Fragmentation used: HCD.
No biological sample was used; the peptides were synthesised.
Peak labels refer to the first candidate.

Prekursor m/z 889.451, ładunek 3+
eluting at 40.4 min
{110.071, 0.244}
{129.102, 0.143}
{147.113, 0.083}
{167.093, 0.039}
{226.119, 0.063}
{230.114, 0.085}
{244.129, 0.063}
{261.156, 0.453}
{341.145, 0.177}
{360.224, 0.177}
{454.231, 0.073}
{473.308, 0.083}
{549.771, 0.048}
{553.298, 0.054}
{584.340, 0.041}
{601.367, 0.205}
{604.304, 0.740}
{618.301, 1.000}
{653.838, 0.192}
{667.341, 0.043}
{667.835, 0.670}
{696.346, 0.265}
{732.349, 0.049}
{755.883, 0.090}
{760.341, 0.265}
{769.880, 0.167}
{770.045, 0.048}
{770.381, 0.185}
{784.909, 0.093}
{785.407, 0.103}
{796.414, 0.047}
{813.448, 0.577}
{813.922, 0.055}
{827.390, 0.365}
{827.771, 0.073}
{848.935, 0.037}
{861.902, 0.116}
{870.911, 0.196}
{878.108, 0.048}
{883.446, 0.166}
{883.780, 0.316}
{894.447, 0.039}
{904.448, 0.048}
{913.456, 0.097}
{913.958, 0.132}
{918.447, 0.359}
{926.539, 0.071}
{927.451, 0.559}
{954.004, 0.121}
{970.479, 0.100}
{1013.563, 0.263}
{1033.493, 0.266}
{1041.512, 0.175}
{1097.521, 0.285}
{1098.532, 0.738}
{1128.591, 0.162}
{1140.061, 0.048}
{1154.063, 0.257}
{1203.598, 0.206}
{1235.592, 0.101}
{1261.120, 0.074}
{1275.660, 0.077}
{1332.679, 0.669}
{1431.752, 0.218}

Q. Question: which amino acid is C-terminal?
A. Lysine, K.

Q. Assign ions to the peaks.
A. 110.071 -> Imm-H, 129.102 -> y1-H2O, 147.113 -> y1, 244.129 -> y2-NH3, 261.156 -> y2, 341.145 -> internal PDQ, 360.224 -> y3, 454.231 -> internal LPDQ, 473.308 -> y4, 549.771 -> b11(2+), 553.298 -> internal PDQLV, 584.340 -> y5-NH3, 601.367 -> y5, 618.301 -> b12(2+), 667.341 -> internal PDQLVN, 667.835 -> b13(2+), 696.346 -> b14(2+), 732.349 -> a7, 760.341 -> b7, 769.880 -> b15(2+), 770.381 -> b15(2+) isotope, 784.909 -> y14(2+), 785.407 -> y14(2+) isotope, 796.414 -> y7-NH3, 813.448 -> y7, 827.390 -> b16(2+), 848.935 -> y16(2+), 861.902 -> b17-H2O(2+), 870.911 -> b17(2+), 883.446 -> precursor-H2O(3+), 883.780 -> precursor-NH3(3+), 918.447 -> b18-H2O(2+), 926.539 -> y8, 927.451 -> b18(2+), 954.004 -> y18(2+), 970.479 -> b9, 1013.563 -> y9, 1033.493 -> b20(2+), 1041.512 -> b10, 1097.521 -> b21(2+), 1098.532 -> b11, 1128.591 -> y10, 1154.063 -> b22(2+), 1203.598 -> b23(2+), 1235.592 -> b12, 1275.660 -> y11, 1332.679 -> y12, 1431.752 -> y13

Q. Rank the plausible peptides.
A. GEGC[Carbamidomethyl]RTVPLAGHVGFDSLPDQLVNK
Match confidence: near certain

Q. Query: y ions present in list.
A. y1, y2, y3, y4, y5, y7, y8, y9, y10, y11, y12, y13, y14, y16 and y18.

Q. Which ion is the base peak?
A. The peak at m/z 618.301 is the ion b12(2+), which here means the first 12 residues (GEGCRTVPLAGH), charge 2+.